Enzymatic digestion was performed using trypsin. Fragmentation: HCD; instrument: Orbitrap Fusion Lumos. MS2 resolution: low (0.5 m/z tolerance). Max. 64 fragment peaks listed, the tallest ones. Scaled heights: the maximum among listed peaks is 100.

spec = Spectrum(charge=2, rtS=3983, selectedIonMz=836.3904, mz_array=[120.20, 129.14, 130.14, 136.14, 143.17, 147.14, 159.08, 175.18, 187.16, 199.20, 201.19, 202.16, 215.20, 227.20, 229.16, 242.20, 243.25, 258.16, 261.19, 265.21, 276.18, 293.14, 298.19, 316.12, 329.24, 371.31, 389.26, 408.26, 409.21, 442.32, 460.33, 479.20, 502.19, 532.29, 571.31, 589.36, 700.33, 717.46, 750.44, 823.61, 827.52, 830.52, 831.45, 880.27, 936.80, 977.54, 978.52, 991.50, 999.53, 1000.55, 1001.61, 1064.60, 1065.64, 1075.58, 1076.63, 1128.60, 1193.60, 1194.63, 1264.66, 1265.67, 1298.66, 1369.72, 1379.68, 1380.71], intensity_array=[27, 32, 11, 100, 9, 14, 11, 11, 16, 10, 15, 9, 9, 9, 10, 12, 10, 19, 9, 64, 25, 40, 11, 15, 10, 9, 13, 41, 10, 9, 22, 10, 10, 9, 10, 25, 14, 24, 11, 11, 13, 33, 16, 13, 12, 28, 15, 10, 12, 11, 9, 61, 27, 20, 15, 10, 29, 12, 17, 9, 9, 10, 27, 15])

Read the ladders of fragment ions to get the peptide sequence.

The neutral mass calculated from the precursor m/z 836.3904 and charge 2+ is 1670.766 Da.

y-ion ladder, read starting at the C-terminus, from H2O plus a proton (19.018):
y1 147.14: +128.12 = K/Q
y2 276.18: +129.04 = E
y3 389.26: +113.08 = L/I
y4 460.33: +71.07 = A
y5 589.36: +129.03 = E
y6 717.46: +128.10 = K/Q
y7 830.52: +113.06 = L/I
y8 977.54: +147.02 = F
y9 1064.60: +87.06 = S
y10 1193.60: +129.00 = E
y11 1264.66: +71.06 = A
y12 1379.68: +115.02 = D
Intact peptide (MH+) less the final y ion: 292.09 = tentatively E + Y, order unknown

With a proton (1.007) as the starting point, the b ladder from the N-terminus reads:
b2 293.14: +292.13 = tentatively E + Y, order unknown
b3 408.26: +115.12 = D
b4 479.20: +70.94 = A

What the steps support is (292.13 Da)DAESFL(K/Q)EALE(K/Q); they leave the rest open. Mass does not tell L from I, so L stands for either.

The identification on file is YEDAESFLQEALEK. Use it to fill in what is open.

292.13 = YE (calculated 292.106)
Calculated mass 1670.768 Da; observed 1670.766 Da.

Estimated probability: 0.99
Labelled peaks: 147.14 y1; 276.18 y2; 389.26 y3; 460.33 y4; 589.36 y5; 717.46 y6; 830.52 y7; 977.54 y8; 1064.60 y9; 1193.60 y10; 1264.66 y11; 1379.68 y12; 293.14 b2; 408.26 b3; 479.20 b4; 129.14 y1-H2O; 258.16 y2-H2O; 371.31 y3-H2O; 442.32 y4-H2O; 571.31 y5-H2O; 265.21 a2; 827.52 precursor-H2O^2; 120.20 F immonium; 409.21 b3 M+1; 831.45 y7 M+1; 978.52 y8 M+1; 1065.64 y9 M+1; 1194.63 y10 M+1; 1265.67 y11 M+1; 1380.71 y12 M+1